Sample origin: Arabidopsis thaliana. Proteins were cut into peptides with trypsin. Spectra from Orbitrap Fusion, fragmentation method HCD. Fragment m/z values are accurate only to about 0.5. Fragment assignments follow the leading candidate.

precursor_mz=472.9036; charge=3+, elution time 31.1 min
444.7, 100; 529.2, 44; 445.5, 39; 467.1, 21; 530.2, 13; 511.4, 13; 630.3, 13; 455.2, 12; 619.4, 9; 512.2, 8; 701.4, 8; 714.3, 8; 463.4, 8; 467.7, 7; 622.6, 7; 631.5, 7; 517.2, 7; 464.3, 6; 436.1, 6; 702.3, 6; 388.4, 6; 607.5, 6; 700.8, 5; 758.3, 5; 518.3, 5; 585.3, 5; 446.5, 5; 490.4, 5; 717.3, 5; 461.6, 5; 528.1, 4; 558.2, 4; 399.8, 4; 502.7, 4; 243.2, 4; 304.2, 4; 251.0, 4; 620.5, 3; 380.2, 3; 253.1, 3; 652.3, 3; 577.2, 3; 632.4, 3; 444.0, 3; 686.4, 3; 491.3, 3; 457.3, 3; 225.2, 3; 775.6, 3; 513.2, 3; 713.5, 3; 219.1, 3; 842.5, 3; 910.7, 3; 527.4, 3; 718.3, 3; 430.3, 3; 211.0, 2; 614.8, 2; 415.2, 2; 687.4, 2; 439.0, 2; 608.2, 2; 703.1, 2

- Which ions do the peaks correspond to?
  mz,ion
444.7,y6^2
529.2,b4
467.1,precursor-18^3
530.2,b4 M+1
455.2,b7-18^2
619.4,y4
304.2,y2
620.5,y4 M+1

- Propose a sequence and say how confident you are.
  QREDLREWER (confidence 99%)

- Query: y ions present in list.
  y2, y4 and y6.

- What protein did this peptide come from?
  Protein CROWDED NUCLEI 1 (CRWN1, F4HRT5), residues 228 to 237; number of other genes with the same peptide: 2.

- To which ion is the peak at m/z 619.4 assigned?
  What appears at m/z 619.4 is y4, namely the last 4 residues (EWER), charge 1+.